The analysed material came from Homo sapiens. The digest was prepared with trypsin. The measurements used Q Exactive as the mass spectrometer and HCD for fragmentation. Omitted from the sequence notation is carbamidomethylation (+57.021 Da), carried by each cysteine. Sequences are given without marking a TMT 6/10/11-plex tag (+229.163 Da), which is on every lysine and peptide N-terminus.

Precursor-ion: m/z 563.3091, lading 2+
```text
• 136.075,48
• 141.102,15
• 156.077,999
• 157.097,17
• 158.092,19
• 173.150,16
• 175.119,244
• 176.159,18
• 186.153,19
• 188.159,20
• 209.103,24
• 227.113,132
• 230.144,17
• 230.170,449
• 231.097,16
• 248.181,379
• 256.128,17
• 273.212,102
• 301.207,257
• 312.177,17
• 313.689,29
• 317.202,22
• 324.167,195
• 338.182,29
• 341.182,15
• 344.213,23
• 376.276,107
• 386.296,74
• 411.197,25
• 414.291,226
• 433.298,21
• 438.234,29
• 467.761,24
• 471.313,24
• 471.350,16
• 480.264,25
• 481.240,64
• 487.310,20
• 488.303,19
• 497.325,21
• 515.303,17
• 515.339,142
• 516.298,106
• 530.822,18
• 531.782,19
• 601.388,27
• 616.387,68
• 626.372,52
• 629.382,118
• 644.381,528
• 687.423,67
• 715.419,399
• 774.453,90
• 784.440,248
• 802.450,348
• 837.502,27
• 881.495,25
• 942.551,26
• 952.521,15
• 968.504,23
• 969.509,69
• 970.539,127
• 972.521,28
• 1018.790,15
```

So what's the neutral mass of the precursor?
M = (m/z − 1.00728) × 2 = 1124.604 Da.

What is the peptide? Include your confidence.
AITEASPAH - secure, 99%

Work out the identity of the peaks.
156.077 (y1); 644.381 (b4); 230.170 (tag ion); 715.419 (b5); 802.450 (b6); 301.207 (b1); 784.440 (b6-H2O); 414.291 (b2); 324.167 (y3); 515.339 (b3); 227.113 (y2); 970.539 (b8); 273.212 (a1); 774.453 (a6); 386.296 (a2); 616.387 (a4); 687.423 (a5); 626.372 (b4-H2O); 942.551 (a8); 411.197 (y4); 881.495 (b7-H2O); 209.103 (y2-H2O); 497.325 (b3-H2O); 256.128 (int ASP); 231.097 (int TE); 952.521 (b8-H2O)

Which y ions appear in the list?
y1, y2, y3 and y4.

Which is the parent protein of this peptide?
Prostaglandin E synthase 2 (PTGES2, Q9H7Z7), residues 369 to 377.

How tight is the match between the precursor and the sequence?
Calculation gives m/z 563.3087, hence an error of +0.7 ppm.